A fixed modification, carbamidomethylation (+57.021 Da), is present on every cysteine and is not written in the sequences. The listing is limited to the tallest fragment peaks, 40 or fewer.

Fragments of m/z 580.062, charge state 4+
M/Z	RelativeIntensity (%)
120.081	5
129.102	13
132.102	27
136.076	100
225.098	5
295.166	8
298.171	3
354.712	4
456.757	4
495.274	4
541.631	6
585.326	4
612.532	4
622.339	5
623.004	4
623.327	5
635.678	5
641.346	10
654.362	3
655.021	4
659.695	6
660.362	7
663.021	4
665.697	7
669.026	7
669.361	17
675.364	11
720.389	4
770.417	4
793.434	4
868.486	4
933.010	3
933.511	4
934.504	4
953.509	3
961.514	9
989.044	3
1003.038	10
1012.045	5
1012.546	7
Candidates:
  HSKNVGLGFKTPREAIEGTYI, probability 99%
Modifications: none; Calculated monoisotopic mass: 2316.2226 Da; Explained intensity: 64%; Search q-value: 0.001; Protein: Small ribosomal subunit protein uS17 (LOC113499276, A0A7E5W5J4); Location: 30-50; Protein's organism: Trichoplusia ni
Peak labels: 120.081 imm. F | 132.102 y1 | 136.076 imm. Y | 225.098 b2 | 295.166 y2 | 541.631 b15³⁺ | 585.326 b11²⁺ | 622.339 b17³⁺ | 623.327 b6 | 641.346 b18³⁺ | 793.434 b8 | 868.486 b16²⁺ | 933.010 b17²⁺ | 933.511 b17²⁺ isotope | 961.514 b18²⁺ | 1003.038 b19-H2O²⁺ | 1012.045 b19²⁺ | 1012.546 b19²⁺ isotope

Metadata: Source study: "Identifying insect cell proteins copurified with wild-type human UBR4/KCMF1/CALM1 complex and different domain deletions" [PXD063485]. Source organism: Trichoplusia ni. The sample: strain: High Five cells; material: purified recombinant human UBR4/KCMF1/CALM1 complex with copurified insect proteins; extract: HisTrap affinity and size-exclusion purification. The peptides come from proteins digested with Asp-N. Acquisition details: instrument Orbitrap Exploris 480, fragmentation HCD.